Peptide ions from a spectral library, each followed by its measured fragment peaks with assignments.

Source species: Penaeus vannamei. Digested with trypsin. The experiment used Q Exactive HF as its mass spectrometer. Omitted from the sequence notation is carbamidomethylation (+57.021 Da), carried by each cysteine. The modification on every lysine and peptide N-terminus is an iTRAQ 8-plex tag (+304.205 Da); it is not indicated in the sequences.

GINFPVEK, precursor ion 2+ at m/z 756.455
110.071 56
136.076 14
139.086 13
141.093 32
143.101 33
145.100 37
145.110 18
147.110 33
157.097 14
158.081 13
159.104 18
160.087 26
161.110 13
163.111 23
175.119 27
188.147 14
201.182 100
203.183 33
205.190 19
219.192 71
221.194 24
253.079 43
255.085 21
305.208 36
323.216 15
362.230 42 b1
376.242 17
418.291 17
423.223 16
447.324 14 a2
451.315 55 y1
463.095 13
475.314 19 b2
507.801 32
564.339 28
589.359 33 b3
708.434 14 a4
736.427 30 b4
776.480 29 y4
1207.696 27
Confidence: 98%

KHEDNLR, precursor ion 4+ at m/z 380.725
102.055 7 immonium E
110.072 98 immonium H
139.087 8
141.093 20
143.099 14
145.099 23
147.110 10
149.116 6
152.607 8
153.108 100
156.077 6
157.097 10
158.081 10
159.104 28
160.088 19
161.110 10
163.097 9
163.111 19
175.120 22 y1
181.636 12
187.126 6
201.182 34
203.183 13
219.193 21
221.194 10
276.859 6
282.862 11
292.194 6 b2 3+
305.208 22
322.238 8
323.220 8
355.261 9
368.759 11
369.258 75 b1 2+
392.190 11 y6 2+
402.244 20 y3
423.789 6
451.314 23
517.272 19 y4
646.316 29 y5
Confidence: 99%

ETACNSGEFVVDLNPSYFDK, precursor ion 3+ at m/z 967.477
110.071 39
136.076 24 immonium Y
141.093 39
147.110 31
175.119 18
201.123 14
201.183 18
203.183 39
205.190 13
219.149 15 FV-CO internal
219.192 16
221.194 43
247.144 14 FV internal
253.078 33
305.206 27
323.216 17
434.249 43 b1
451.312 77 y1
484.223 17
503.729 18
529.345 16
530.781 27 y6 2+
535.298 13 b2
566.340 30 y2
568.249 16
568.742 19
577.256 33
606.334 28 b3
713.408 36 y3
766.368 20 b4
854.451 35
876.475 20 y4
880.408 23 b5
963.505 19 y5
1024.471 15 b7
1060.555 87 y6
1153.502 100 b8
1174.600 21 y7
1300.570 46 b9
1399.648 20 b10
Confidence: 99%